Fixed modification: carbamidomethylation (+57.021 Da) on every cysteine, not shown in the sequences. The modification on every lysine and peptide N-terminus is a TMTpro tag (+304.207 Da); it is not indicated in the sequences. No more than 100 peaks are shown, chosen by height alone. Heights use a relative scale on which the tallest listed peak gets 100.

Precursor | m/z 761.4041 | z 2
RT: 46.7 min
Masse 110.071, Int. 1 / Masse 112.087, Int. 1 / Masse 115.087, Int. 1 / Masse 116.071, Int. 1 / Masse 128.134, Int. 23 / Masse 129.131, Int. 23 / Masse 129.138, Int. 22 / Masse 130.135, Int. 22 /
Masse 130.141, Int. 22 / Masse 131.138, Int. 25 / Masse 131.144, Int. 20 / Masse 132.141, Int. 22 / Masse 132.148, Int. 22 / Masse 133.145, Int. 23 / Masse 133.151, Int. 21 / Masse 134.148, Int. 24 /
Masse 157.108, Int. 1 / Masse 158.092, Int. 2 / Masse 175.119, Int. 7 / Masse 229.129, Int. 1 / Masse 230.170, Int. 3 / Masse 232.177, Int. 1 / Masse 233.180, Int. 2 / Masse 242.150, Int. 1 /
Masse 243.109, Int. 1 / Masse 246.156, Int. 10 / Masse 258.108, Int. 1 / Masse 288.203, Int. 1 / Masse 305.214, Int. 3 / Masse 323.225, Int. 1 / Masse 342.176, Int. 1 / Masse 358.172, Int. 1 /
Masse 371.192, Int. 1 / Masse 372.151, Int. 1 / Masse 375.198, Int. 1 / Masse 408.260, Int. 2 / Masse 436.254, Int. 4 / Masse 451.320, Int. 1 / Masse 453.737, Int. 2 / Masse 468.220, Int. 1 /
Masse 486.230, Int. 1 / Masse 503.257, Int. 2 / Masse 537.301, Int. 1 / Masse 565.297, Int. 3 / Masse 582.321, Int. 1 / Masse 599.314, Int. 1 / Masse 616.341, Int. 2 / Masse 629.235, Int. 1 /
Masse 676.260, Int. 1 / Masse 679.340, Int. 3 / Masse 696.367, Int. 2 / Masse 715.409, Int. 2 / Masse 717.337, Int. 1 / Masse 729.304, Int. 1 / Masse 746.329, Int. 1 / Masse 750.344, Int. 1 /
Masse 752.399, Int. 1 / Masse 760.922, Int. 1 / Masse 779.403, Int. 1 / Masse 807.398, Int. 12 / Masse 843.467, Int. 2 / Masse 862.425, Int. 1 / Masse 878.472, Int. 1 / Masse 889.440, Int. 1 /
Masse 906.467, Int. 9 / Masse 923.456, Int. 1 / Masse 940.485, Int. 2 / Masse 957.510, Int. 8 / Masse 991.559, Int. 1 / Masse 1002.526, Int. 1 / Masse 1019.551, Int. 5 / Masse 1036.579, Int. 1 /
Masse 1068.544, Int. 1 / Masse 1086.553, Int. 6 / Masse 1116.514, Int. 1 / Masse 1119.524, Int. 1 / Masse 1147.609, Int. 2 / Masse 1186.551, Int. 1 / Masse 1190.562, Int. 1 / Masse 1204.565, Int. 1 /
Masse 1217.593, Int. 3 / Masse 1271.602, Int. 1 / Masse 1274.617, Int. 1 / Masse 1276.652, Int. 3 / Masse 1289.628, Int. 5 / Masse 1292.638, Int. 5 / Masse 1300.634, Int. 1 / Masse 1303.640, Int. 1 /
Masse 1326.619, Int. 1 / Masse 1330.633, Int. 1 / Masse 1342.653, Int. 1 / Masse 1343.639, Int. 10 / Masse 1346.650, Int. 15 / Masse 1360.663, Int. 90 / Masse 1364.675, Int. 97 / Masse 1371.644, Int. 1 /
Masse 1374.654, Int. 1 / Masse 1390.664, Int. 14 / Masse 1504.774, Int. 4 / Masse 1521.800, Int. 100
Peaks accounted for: y1+ at 175.119; y2+ at 246.156; y3+ at 375.198; y4+ at 503.257; y5+ at 616.341; y6+ at 715.409; y7+ at 843.467; y8+ at 957.510; y9+ at 1086.553; b1+ at 436.254; b2+ at 565.297; b3+ at 679.340; b4+ at 807.398; b5+ at 906.467; b6+ at 1019.551; b7+ at 1147.609; b8+ at 1276.652; y1-H2O+ at 157.108; y1-NH3+ at 158.092; y2-NH3+ at 229.129; y3-NH3+ at 358.172; y4-NH3+ at 486.230; y5-NH3+ at 599.314; y8-NH3+ at 940.485; y9-H2O+ at 1068.544; b5-NH3+ at 889.440; b6-NH3+ at 1002.526; a1+ at 408.260; a2+ at 537.301; a4+ at 779.403; a5+ at 878.472; a6+ at 991.559; precursor-H2O++ at 752.399; precursor+ at 1521.800; imm(R-NH3) at 112.087; whole tag at 305.214; reporter ion at 128.134; reporter ion at 129.131; reporter ion at 129.138; reporter ion at 130.135; reporter ion at 130.141; reporter ion at 131.138; reporter ion at 131.144; reporter ion at 132.141; reporter ion at 132.148; reporter ion at 133.145; reporter ion at 133.151; reporter ion at 134.148
Ranking:
1) MENQVLQEAR: 99%
Mods: only the fixed ones; Calculated monoisotopic mass: 1520.7942 Da; Precursor error: -0.3 ppm; Intensity explained: 63%; Cleavages seen: 9 of 9; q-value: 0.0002; Measured neutral mass: 1520.794 Da; Stretches of unproven order: none

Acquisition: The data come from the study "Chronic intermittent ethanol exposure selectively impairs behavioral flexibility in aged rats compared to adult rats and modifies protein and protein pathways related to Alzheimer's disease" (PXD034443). Biological source: Rattus norvegicus. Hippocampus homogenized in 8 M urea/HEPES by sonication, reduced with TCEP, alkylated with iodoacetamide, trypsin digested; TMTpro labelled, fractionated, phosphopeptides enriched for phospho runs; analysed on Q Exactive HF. The sample: material: hippocampus; time: aged (70 weeks old at start); tmt mix: ethanol gavage and water gavage rats; fraction: 16. Digestion protease: trypsin. The measurements were made on Q Exactive HF.